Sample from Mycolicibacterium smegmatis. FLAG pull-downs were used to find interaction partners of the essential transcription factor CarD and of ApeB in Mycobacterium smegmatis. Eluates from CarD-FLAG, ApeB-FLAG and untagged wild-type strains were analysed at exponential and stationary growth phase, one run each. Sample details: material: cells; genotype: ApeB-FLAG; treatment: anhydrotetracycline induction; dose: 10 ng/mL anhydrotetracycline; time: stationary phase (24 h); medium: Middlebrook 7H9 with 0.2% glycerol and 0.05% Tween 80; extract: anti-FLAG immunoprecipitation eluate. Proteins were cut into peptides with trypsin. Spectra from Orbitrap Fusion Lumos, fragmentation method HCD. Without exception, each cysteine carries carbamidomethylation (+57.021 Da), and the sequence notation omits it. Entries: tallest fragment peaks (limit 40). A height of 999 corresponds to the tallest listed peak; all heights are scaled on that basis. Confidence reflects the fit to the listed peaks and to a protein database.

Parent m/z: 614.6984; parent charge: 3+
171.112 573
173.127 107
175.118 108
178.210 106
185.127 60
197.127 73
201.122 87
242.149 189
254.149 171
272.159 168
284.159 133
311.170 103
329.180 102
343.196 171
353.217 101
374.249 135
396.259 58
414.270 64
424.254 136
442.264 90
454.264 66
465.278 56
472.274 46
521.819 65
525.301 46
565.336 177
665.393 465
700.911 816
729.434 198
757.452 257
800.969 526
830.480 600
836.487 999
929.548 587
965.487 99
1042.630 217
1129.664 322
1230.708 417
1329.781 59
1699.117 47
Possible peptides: {"GIASLAVTSLVTNQIAKR": 0.99}
PTMs: none; Calculated mass: 1841.0734 Da; Precursor error: -0.0 ppm; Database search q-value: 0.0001; Protein: Phosphoesterase PA-phosphatase related protein (MSMEI_0618, I7G3N2); Protein's organism: Mycolicibacterium smegmatis; Stretches of unproven order: G1-I2, N13-I15, A16-K17
Identified fragments: b2 at 171.112; internal-SL-CO at 173.127; y1 at 175.118; internal-IA at 185.127; internal-SL at 201.122; b3 at 242.149; internal-IAS-H2O at 254.149; internal-IAS at 272.159; b4-H2O at 311.170; b4 at 329.180; internal-ASLA at 343.196; y3 at 374.249; a5 at 414.270; b5-H2O at 424.254; b5 at 442.264; y8^2 at 465.278; y9^2 at 521.819; y10^2 at 565.336; y12^2 at 665.393; y13^2 at 700.911; y6 at 729.434; y14^2 at 757.452; y15^2 at 800.969; y7 at 830.480; y16^2 at 836.487; y8 at 929.548; y9 at 1042.630; y10 at 1129.664; y11 at 1230.708; y12 at 1329.781